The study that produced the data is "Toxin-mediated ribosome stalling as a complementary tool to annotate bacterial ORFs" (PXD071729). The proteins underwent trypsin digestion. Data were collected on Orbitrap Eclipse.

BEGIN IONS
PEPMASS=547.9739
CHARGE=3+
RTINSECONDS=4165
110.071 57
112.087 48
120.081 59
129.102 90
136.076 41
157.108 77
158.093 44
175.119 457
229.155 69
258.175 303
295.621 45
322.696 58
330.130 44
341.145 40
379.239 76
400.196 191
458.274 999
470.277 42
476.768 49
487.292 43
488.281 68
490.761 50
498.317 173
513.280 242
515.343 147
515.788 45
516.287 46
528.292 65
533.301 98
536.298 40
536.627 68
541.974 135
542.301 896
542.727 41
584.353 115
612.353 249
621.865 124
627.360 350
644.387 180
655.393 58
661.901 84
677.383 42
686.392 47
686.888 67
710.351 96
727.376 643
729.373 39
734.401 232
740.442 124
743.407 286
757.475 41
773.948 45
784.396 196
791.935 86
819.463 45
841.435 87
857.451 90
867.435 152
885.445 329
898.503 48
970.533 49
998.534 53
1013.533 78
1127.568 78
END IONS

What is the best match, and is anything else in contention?
RNELVDGTIEAIRR
ID confidence: near certain
Next best: none

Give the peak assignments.
  458.274 y8 2+
  542.301 precursor-NH3 3+
  727.376 b6
  175.119 y1
  627.360 y5-NH3
  885.445 b8
  258.175 y4 2+
  743.407 y13 2+
  612.353 b5
  513.280 b4
  734.401 b13 2+
  784.396 b7
  400.196 b3
  644.387 y5
  498.317 y4-NH3
  867.435 b8-H2O
  515.343 y4
  541.974 precursor-H2O 3+
  621.865 y11 2+
  740.442 y6-NH3
  584.353 a5
  710.351 b6-NH3
  857.451 a8
  1013.533 y9-NH3
  1127.568 b10
  157.108 y1-H2O
  379.239 y6 2+
  686.888 y12 2+ iso1
  322.696 y5 2+
  998.534 b9
  490.761 b9-H2O 2+
  970.533 a9
  112.087 imm R-NH3
  686.392 y12 2+
  516.287 y9 2+ iso1
  515.788 y9 2+
  158.093 y1-NH3
  470.277 internal EAIR
  677.383 y12-H2O 2+
  757.475 y6

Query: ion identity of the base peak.
It is y8 2+ at m/z 458.274: the last 8 residues (GTIEAIRR), charge 2+.